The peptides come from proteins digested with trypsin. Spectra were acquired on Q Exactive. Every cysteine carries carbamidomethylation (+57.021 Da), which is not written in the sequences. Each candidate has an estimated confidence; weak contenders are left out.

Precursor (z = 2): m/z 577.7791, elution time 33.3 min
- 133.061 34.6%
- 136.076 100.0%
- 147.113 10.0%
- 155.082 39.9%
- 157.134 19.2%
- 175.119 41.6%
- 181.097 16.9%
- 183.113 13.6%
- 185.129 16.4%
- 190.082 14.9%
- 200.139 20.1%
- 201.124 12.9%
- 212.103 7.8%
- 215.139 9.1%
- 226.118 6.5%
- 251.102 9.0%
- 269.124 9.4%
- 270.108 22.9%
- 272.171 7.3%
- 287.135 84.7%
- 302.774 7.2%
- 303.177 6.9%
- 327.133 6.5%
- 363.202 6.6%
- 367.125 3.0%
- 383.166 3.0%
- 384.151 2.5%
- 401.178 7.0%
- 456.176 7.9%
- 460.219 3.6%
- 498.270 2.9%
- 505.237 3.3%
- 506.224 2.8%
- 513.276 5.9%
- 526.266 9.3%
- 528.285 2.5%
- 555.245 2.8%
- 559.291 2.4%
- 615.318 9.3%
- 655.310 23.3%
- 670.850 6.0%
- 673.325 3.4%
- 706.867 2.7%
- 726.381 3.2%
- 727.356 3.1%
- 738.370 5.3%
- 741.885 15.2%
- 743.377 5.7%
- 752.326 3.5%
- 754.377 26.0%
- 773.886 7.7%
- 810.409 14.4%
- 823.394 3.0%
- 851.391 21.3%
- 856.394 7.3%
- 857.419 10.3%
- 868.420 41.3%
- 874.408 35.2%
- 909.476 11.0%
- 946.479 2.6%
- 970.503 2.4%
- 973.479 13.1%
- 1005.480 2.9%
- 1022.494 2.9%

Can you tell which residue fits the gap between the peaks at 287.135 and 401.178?
Gap of 114.043 observed, consistent with residue mass 114.043 for asparagine (N).

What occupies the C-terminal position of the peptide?
N = asparagine.

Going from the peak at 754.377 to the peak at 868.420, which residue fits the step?
The gap comes to 114.043. The residue that fits is asparagine (N), residue mass 114.043.

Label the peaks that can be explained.
| m/z | ion |
|---|---|
| 133.061 | y1 +N |
| 190.082 | y2 +G |
| 287.135 | y3 +P |
| 401.178 | y4 +N |
| 200.139 | b2 +KA |
| 363.202 | b3 +Y |
| 526.266 | b4 +Y |
| 655.310 | b5 +E |
| 754.377 | b6 +V |
| 868.420 | b7 +N |
| 1022.494 | b9 +PG |
| 269.124 | y3-H2O |
| 270.108 | y3-NH3 |
| 383.166 | y4-H2O |
| 384.151 | y4-NH3 |
| 183.113 | b2-NH3 |
| 851.391 | b7-NH3 |
| 498.270 | a4 |
| 726.381 | a6 |
| 155.082 | internal PG |
| 212.103 | internal NP |
| 327.133 | internal YY |
| 456.176 | internal YYE |
| 506.224 | internal YEVN |
| 555.245 | internal YYEV |
| 136.076 | immonium Y |

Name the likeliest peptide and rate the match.
KAYYEVNPGN (confidence 99%)

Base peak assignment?
The signal at m/z 136.076 is annotated immonium Y: the immonium ion of tyrosine.

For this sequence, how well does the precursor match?
Error in ppm: +2.8 (calculated m/z 577.7775).